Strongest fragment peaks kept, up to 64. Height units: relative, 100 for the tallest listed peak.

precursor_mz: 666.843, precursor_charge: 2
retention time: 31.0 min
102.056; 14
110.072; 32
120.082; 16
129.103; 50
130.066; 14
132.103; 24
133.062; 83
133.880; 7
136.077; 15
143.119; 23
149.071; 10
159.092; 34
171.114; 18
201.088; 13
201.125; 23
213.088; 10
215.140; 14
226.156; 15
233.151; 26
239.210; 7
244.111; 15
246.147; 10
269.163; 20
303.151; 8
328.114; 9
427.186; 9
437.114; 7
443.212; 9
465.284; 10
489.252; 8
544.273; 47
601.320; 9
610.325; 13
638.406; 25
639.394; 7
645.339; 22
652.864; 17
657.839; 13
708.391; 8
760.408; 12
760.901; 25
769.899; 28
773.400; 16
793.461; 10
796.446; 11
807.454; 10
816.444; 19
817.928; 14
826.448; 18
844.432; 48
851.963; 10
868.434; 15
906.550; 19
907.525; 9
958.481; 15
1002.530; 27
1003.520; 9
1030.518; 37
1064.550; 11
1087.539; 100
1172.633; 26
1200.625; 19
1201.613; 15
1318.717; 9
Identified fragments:
133.062,y1 +N
246.147,y2 +I
489.252,y4 +WG
645.339,b5
773.400,b6 +Q
844.432,b7 +A
1030.518,b8 +W
1087.539,b9 +G
544.273,b9 2+
1200.625,b10 +I
303.151,b2-NH3
816.444,a7
1172.633,a10
657.839,p-H2O 2+
136.077,immonium Y
159.092,immonium W
Best candidate: YRLPDQAWGIN
Chance of being right: 0.99
Other contenders: none found
Explained intensity: 40%; Bonds covered: 6 of 10; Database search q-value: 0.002; From protein: Calcineurin-like phosphoesterase domain-containing protein (SAMN02745219_03480, A0A1M6MMS4); Peptide ends: one end was not made by the enzyme; Residues whose order the peaks leave open: Y1-D5

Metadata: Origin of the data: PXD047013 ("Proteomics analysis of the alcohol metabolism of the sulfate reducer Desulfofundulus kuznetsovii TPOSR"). Sample organism: Desulfofundulus sp. TPOSR. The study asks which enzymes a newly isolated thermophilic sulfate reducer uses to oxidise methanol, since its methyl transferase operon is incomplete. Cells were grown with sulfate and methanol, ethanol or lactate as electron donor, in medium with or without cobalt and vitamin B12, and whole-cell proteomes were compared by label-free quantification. Experimental condition: strain: TPOSR (DSM 110707); genome: GCF_011393055.1; material: cells; time: mid-exponential phase. Protein cleavage by trypsin. Recorded with HCD fragmentation (instrument: Orbitrap Exploris 480).